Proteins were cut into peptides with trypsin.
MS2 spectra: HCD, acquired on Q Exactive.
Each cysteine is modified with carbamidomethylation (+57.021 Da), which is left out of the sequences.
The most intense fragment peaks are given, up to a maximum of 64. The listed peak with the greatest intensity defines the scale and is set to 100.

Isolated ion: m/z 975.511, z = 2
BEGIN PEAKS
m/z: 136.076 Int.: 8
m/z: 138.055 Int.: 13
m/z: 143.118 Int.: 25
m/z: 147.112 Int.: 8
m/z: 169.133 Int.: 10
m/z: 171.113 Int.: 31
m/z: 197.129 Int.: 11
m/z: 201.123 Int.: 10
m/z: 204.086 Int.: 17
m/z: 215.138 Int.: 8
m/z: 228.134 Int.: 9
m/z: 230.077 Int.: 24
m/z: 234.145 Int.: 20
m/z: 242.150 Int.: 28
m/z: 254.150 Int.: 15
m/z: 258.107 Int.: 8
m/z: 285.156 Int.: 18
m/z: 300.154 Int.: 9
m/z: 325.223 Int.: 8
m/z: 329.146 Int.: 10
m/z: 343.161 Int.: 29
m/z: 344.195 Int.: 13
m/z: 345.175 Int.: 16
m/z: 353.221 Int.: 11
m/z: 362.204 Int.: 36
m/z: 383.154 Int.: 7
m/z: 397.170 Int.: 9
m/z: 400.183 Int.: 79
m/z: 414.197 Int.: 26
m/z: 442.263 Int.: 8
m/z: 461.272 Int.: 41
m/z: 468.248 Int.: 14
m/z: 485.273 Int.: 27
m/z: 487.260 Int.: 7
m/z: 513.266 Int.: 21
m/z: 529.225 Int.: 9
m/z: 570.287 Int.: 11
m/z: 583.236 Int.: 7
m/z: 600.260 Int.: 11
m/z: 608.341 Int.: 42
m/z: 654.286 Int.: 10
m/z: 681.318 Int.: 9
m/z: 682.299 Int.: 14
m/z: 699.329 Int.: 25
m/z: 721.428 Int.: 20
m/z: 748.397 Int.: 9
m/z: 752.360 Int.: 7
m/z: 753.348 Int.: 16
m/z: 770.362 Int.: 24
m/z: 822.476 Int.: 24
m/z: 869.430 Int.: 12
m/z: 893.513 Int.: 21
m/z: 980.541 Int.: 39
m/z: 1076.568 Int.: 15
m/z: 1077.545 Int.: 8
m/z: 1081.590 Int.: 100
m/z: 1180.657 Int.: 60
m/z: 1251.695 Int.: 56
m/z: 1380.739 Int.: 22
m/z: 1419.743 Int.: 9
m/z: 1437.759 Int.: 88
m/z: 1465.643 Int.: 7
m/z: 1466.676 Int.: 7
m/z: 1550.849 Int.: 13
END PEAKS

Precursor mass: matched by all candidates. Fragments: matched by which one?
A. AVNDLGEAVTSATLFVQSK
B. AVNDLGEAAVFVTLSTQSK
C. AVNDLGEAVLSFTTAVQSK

A fits best. b and y ions with a match: 23 for A, 15 for B and 18 for C.

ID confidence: 0.99
Explained peaks:
  147.112 y1+
  234.145 y2+
  362.204 y3+
  461.272 y4+
  608.341 y5+
  721.428 y6+
  822.476 y7+
  893.513 y8+
  980.541 y9+
  1081.590 y10+
  1180.657 y11+
  1251.695 y12+
  1380.739 y13+
  1437.759 y14+
  1550.849 y15+
  171.113 b2+
  285.156 b3+
  400.183 b4+
  513.266 b5+
  570.287 b6+
  699.329 b7+
  770.362 b8+
  869.430 b9+
  344.195 y3-H2O+
  345.175 y3-NH3+
  1419.743 y14-H2O+
  383.154 b4-NH3+
  681.318 b7-H2O+
  682.299 b7-NH3+
  752.360 b8-H2O+
  753.348 b8-NH3+
  143.118 a2+
  485.273 a5+
  197.129 internal TL-H2O
  201.123 internal VT
  215.138 internal TL
  228.134 internal VQ
  230.077 internal ND
  258.107 internal GEA
  300.154 internal LGE
  329.146 internal VND
  343.161 internal NDL